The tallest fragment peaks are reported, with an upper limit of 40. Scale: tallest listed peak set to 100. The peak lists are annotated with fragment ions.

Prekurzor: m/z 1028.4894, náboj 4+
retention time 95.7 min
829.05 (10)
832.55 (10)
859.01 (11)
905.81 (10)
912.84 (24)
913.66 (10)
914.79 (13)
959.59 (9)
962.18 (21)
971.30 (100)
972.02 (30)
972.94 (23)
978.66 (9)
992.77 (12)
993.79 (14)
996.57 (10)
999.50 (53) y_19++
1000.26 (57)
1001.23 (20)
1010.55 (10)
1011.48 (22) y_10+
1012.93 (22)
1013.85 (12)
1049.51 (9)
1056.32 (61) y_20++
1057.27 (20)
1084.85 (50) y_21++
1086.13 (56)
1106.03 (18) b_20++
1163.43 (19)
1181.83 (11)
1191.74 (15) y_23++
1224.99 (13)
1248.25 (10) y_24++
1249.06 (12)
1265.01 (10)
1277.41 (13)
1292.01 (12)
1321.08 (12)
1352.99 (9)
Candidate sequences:
  YYNKYPTTQIEASGLDVGLPEGQM[Carbamidomethyl]GNSEVGHMNIGAGR (confidence 0.10)
  [Carbamidomethyl]-YYNKYPTTQIEASGLDVGLPEGQMGNSEVGHMNIGAGR (confidence 0.05)
  YYNKYPTTQIEASGLDVGLPE[Carbamidomethyl]GQMGNSEVGHMNIGAGR (confidence 0.05)
  YYNKYPTTQIEASGLDVGLPEGQMGNSE[Carbamidomethyl]VGHMNIGAGR (confidence 0.05)
These differ only in where the modification sits.
Neutral mass: 4109.928 Da

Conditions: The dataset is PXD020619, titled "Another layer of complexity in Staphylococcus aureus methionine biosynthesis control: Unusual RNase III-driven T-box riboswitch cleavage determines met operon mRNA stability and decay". The sample under study is from Staphylococcus aureus subsp. aureus str. Newman. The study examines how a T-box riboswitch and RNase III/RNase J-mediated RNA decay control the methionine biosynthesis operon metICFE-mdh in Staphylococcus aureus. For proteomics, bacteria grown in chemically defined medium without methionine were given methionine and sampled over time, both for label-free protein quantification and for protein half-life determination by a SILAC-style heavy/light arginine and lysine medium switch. Experimental condition: strain: Newman; material: cells; medium: chemically defined medium without methionine; treatment: methionine addition after methionine deprivation; dose: 10 mM methionine; time: 240 min after methionine addition; method: Orbitrap Elite, label-free. Digestion protease: trypsin. Fragmentation technique: CID. Fragment tolerance: 0.5 m/z.